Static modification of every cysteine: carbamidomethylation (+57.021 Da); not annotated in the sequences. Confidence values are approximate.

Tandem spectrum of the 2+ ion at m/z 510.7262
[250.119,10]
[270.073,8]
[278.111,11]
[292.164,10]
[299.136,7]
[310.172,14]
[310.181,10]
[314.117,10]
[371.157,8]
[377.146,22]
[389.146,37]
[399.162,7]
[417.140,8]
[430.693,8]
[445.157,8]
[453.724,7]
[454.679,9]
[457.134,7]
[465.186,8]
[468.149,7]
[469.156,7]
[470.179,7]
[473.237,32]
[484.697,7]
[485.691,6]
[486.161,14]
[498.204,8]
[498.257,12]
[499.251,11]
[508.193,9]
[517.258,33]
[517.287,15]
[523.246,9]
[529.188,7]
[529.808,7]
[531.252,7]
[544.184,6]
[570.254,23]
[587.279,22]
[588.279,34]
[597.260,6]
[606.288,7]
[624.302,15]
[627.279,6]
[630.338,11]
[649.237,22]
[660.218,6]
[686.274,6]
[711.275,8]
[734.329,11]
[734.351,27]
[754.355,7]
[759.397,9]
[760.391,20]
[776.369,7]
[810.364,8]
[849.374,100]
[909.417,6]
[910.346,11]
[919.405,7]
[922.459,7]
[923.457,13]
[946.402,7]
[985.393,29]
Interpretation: GNDFNYYK
ID confidence: 99%
Calculated mass: 1019.4349 Da; Precursor mass error: +2.9 ppm; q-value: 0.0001; Measured neutral mass: 1019.438 Da
Ion assignments:
* 310.172 = y2
* 473.237 = y3
* 587.279 = y4
* 734.351 = y5
* 849.374 = y6
* 711.275 = b6
* 292.164 = y2-H2O
* 570.254 = y4-NH3
* 946.402 = y7-NH3
* 270.073 = b3-NH3
* 417.140 = b4-NH3
* 377.146 = int NDF

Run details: Sample species: Flavobacterium johnsoniae. Experimental condition: medium: CYE medium. Protein digestion was performed with trypsin. Analysis was carried out on timsTOF Pro.